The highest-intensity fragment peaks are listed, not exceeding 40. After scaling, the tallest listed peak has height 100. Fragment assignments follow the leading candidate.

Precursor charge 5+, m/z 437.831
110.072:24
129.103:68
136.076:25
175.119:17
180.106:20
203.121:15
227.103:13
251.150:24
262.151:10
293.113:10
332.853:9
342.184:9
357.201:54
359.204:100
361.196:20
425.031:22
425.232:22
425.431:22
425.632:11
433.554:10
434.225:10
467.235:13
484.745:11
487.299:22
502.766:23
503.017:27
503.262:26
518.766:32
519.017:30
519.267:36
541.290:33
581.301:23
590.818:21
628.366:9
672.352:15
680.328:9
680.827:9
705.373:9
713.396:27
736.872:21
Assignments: 110.072 imm H; 136.076 imm Y; 175.119 y1; 180.106 y3^2+; 227.103 internal EP; 251.150 b2; 262.151 y2; 293.113 internal YE; 342.184 b8^3+; 357.201 y6^2+; 359.204 y3; 361.196 b9^3+; 425.031 prec-CH4SO^5+; 425.232 prec-CH4SO^5+ iso1; 425.431 prec-CH4SO^5+ iso2; 425.632 prec-CH4SO^5+ iso3; 433.554 y11^3+; 434.225 prec-H2O^5+; 467.235 y12^3+; 487.299 y4; 541.290 b9^2+; 581.301 y10^2+; 590.818 b10^2+; 672.352 b11^2+; 713.396 y6; 736.872 b12^2+
Assignment: LHKM(ox)FITHGVYEPEKPSR - 99%
PTMs: oxidation on M4
Intensity explained: 66%
Backbone bonds with an ion: 12 of 17
Measured neutral mass: 2184.119 Da

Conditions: The sample comes from Homo sapiens. Cleavage enzyme: trypsin. Note that fragmentation was by HCD.